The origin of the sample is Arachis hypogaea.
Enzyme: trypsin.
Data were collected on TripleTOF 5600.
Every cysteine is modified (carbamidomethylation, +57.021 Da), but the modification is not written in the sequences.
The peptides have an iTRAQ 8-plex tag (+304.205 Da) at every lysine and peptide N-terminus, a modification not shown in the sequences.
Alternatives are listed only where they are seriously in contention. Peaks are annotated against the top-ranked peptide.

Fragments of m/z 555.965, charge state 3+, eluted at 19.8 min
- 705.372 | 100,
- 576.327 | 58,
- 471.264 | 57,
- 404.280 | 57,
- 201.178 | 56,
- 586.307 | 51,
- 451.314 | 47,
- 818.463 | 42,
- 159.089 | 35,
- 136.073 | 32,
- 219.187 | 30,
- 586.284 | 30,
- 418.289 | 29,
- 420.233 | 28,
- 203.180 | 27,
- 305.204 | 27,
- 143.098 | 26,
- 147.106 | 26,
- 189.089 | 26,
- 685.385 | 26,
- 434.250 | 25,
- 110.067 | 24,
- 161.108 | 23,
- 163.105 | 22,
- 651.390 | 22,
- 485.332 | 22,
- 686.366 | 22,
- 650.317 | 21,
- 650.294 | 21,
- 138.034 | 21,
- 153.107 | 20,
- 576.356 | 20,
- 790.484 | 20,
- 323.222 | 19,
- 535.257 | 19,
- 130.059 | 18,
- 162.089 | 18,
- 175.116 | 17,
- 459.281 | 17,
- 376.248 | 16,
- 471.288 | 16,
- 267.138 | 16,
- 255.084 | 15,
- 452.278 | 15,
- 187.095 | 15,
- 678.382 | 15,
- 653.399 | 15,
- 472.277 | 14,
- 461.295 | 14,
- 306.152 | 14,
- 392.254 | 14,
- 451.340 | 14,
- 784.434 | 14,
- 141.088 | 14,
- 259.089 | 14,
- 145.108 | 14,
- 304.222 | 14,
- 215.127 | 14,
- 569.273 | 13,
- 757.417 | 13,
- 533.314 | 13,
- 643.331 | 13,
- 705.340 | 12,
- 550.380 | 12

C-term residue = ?
That is arginine (R).

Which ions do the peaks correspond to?
175.116: y1 +R | 535.257: y5 | 650.294: y6 +D | 404.280: b1 +V | 461.295: b2 +G | 576.327: b3 +D | 705.372: b4 +E | 818.463: b5 +L | 471.264: y5-CH4SO | 784.434: y8-CH4SO

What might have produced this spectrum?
{"VGDELVVDGGM[Oxidation]VR": "99%"}

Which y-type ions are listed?
y1, y5 and y6.